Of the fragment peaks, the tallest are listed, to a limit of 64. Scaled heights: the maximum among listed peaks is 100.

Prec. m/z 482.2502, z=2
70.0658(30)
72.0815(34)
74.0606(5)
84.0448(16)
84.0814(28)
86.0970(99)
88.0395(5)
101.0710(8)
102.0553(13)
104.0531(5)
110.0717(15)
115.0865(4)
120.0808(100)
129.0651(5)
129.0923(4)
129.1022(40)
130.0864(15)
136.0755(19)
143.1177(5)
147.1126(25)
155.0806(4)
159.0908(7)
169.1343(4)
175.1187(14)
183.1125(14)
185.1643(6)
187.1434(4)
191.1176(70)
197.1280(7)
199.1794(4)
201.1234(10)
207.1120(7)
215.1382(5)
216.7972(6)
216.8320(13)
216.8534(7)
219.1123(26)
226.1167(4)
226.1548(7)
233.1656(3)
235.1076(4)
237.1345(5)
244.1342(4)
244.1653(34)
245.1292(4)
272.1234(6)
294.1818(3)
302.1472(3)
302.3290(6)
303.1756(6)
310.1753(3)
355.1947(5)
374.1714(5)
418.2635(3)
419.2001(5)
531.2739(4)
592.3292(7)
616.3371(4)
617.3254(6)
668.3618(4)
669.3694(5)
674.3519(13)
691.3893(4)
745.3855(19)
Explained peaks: 147.1126 is y_1 +K; 244.1653 is y_2 +P; 617.3254 is y_5 +PFE; 674.3519 is y_6 +G; 745.3855 is y_7 +A; 219.1123 is b_2 +AF; 129.1022 is y_1-H2O; 130.0864 is y_1-NH3; 226.1548 is y_2-H2O; 355.1947 is y_3-H2O; 191.1176 is a_2; 101.0710 is internal AG-CO; 129.0651 is internal AG; 155.0806 is internal GP; 226.1167 is internal AGP; 245.1292 is internal PF; 302.1472 is internal GPF; 374.1714 is internal PFE; 70.0658 is imm. P; 84.0448 is imm. E-H2O; 84.0814 is imm. K-NH3; 102.0553 is imm. E; 120.0808 is imm. F
Top candidate: AFAGPFEPK (confidence 99%)
Modifications: none; Elemental formula: C47H66N10O12; Calculated mass: 962.4862 Da; Matched intensity: 56%; Bond coverage: 5 of 8; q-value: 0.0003; Measured neutral mass: 962.486 Da

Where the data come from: Sample species: Giardia duodenalis assemblage B. Recorded for this sample: strain: WBC6; material: trophozoites; genotype: wild type (untransfected); medium: modified TYI-S-33. The enzyme used for digestion was trypsin. MS2 spectra: HCD, acquired on Q Exactive HF.